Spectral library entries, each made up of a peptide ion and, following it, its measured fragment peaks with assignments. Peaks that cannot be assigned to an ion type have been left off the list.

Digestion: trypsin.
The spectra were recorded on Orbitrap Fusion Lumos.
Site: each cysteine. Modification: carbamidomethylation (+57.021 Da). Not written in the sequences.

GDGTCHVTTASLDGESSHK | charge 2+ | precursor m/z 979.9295
110.071, 63% imm H
129.102, 7% y(1)-H2O+
209.140, 16% int HV-CO
225.098, 13% int SH
237.134, 14% int HV
266.160, 23% y(2)-H2O+
284.171, 28% y(2)+
298.096, 20% int CH
313.113, 8% b(4)-H2O+
353.192, 6% y(3)-H2O+
371.202, 14% y(3)+
397.166, 13% int CHV
440.226, 6% y(4)-H2O+
456.167, 7% int GTCH
458.236, 30% y(4)+
600.217, 52% a(6)+
610.207, 12% b(6)-H2O+
626.288, 10% y(6)-H2O+
628.213, 76% b(6)+
644.299, 63% y(6)+
699.289, 51% a(7)+
709.276, 11% b(7)-H2O+
727.281, 74% b(7)+
759.327, 16% y(7)+
828.334, 16% b(8)+
872.410, 9% y(8)+
893.907, 12% y(17)++
911.366, 8% b(9)-H2O+
929.378, 7% b(9)+
959.441, 41% y(9)+
982.403, 8% b(10)-H2O+
1000.413, 12% b(10)+
1012.468, 7% y(10)-H2O+
1030.475, 20% y(10)+
1087.445, 8% b(11)+
1131.526, 31% y(11)+
1182.519, 8% b(12)-H2O+
1232.571, 100% y(12)+
1313.622, 8% y(13)-H2O+
1315.550, 10% b(13)+
1331.643, 42% y(13)+
1468.706, 13% y(14)+
1628.734, 11% y(15)+
1958.849, 85% p+
Reliability: 0.99

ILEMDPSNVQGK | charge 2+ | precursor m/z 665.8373
129.102, 5% y(1)-H2O+
147.113, 2% y(1)+
167.081, 3% int PS-H2O
185.092, 4% int PS
199.180, 59% a(2)+
204.134, 7% y(2)+
215.139, 6% int LE-CO
227.175, 37% b(2)+
243.133, 12% int LE
299.134, 5% int PSN
314.182, 5% y(3)-H2O+
315.164, 6% y(3)-NH3+
332.192, 15% y(3)+
356.217, 15% b(3)+
358.106, 7% int EMD-H2O
376.117, 3% int EMD
398.203, 8% int PSNV
431.260, 8% y(4)+
489.201, 3% int LEMD
526.263, 8% int PSNVQ
545.301, 6% y(5)+
632.335, 7% y(6)+
711.375, 3% y(7)-H2O+
712.366, 6% y(7)-NH3+
729.387, 100% y(7)+
844.413, 21% y(8)+
975.454, 23% y(9)+
1086.487, 7% y(10)-H2O+
1104.496, 27% y(10)+
1217.581, 5% y(11)+
Reliability: 0.99